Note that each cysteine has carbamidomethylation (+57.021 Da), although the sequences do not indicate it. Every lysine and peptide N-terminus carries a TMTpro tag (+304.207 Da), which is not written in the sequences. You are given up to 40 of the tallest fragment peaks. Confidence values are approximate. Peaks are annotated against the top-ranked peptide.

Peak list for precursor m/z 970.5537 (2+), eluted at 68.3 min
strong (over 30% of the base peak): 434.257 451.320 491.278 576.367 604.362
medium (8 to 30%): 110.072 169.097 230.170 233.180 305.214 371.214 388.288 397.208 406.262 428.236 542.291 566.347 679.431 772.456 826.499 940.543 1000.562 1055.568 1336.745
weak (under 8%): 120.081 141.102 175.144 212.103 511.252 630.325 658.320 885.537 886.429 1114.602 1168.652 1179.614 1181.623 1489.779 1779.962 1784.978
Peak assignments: 451.320 [y1+]; 566.347 [y2+]; 679.431 [y3+]; 826.499 [y4+]; 940.543 [y5+]; 1055.568 [y6+]; 1168.652 [y7+]; 1336.745 [y9+]; 434.257 [b1+]; 491.278 [b2+]; 604.362 [b3+]; 772.456 [b5+]; 885.537 [b6+]; 1000.562 [b7+]; 1114.602 [b8+]; 1489.779 [b11+]; 406.262 [a1+]; 576.367 [a3+]; 141.102 [internal PA-CO]; 169.097 [internal PA]; 397.208 [internal PALD]; 511.252 [internal PALDN]; 658.320 [internal PALDNF]; 120.081 [immonium F]; 305.214 [intact tag]
Leading candidate: EGIPALDNFLDK
Certainty: 0.99
Competing matches: none found
Calculated monoisotopic mass: 1939.0912 Da | Error: +0.9 ppm | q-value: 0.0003 | From protein: Elongation factor 2 (EEF2, P13639) | Order not shown by the fragments: P4-A5

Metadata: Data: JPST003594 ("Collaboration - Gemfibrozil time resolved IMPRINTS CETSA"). Sample species: Homo sapiens. Time-resolved IMPRINTS-CETSA (thermal shift proteomics) study of PC3 prostate cancer cells treated with 1 mM gemfibrozil, to find proteins whose thermal stability changes over time after treatment. DMSO control and four treatment times (30 min, 2 h, 6 h, 12 h) in three biological replicates were TMT16-multiplexed per heating temperature and fractionated before LC-MS. PC3 cells treated with gemfibrozil or DMSO, heat-challenged at several temperatures, soluble proteins digested, TMT16 labelled and pooled per temperature, fractionated offline, analysed on a Q Exactive. Sample details: strain: PC3; fraction: 12. Protein cleavage by trypsin. The measurements used Q Exactive as the mass spectrometer and HCD for fragmentation.